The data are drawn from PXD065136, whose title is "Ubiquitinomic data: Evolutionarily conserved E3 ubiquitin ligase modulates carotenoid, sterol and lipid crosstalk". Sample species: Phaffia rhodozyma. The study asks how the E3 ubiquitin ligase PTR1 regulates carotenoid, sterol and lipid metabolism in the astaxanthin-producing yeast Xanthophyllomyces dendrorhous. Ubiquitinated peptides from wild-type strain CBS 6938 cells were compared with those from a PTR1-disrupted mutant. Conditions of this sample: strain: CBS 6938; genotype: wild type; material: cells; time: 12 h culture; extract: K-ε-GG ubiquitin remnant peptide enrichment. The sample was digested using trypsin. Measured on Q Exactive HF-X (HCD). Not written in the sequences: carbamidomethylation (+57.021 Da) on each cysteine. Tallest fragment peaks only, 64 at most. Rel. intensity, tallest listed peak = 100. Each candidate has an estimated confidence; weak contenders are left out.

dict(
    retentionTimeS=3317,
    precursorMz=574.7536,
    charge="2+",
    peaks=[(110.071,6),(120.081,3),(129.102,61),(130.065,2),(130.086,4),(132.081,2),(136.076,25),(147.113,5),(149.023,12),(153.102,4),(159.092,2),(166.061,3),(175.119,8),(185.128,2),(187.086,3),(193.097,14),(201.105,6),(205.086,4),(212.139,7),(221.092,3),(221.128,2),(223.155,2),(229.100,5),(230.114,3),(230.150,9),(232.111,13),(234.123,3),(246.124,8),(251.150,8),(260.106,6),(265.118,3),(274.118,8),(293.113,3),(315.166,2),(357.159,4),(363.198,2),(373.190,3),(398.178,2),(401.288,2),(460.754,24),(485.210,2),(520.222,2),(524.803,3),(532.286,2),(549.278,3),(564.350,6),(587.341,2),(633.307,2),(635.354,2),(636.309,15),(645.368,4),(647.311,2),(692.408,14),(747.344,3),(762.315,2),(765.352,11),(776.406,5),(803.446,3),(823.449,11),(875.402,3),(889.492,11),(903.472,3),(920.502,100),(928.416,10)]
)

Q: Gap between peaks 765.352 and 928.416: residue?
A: Spacing 163.064 -> tyrosine (Y), residue mass 163.063.

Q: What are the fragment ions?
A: 136.076 [Y immonium] | 636.309 [y5+] | 193.097 [a2+] | 765.352 [y6+] | 928.416 [y7+] | 175.119 [y1+] | 549.278 [y4+] | 221.092 [b2+] | 747.344 [y6-H2O+] | 363.198 [y3+] | 159.092 [W immonium]

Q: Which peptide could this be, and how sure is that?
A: GYYESWTSR (confidence 99%)
Likely interfering peptide: TKPMQYLLR [z=2] - 230.150 [b2+] | 401.288 [y3+] | 564.350 [y4+] | 692.408 [y5+] | 823.449 [y6+] | 920.502 [y7+]